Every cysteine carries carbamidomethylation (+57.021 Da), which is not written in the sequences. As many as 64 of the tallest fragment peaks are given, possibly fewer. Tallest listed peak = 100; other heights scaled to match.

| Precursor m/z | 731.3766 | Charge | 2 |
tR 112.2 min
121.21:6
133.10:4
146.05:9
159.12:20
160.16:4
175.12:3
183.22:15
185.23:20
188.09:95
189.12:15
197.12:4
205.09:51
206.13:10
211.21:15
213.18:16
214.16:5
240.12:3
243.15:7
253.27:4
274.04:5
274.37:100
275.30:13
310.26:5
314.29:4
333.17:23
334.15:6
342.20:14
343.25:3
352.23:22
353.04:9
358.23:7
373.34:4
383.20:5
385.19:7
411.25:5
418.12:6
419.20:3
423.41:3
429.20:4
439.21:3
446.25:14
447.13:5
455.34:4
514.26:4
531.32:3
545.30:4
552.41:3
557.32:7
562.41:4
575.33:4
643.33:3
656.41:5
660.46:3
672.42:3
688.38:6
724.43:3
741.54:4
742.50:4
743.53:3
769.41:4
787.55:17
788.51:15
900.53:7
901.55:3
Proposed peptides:
- VLELCGDLPIFW [0.99]
Mods: only the fixed ones; Calculated mass: 1460.7374 Da; Share of listed intensity explained: 41%; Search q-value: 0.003; Precursor neutral mass: 1460.739 Da; Specificity: one end was not made by the enzyme; Order not fixed by the main ion series: V1-L2, C5-G6, P9-I10
Assigned peaks: {"y1": 205.09, "y2": 352.23, "y4": 562.41, "b2": 213.18, "b3": 342.20, "b4": 455.34, "b6": 672.42, "b7": 787.55, "b8": 900.53, "y1-NH3": 188.09, "b7-H2O": 769.41, "a2": 185.23, "a3": 314.29, "imm(W)": 159.12, "b8+i": 901.55}

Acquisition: Enzymatic digestion was performed using trypsin. The fragmentation method was HCD. MS2 resolution: low (0.5 m/z tolerance).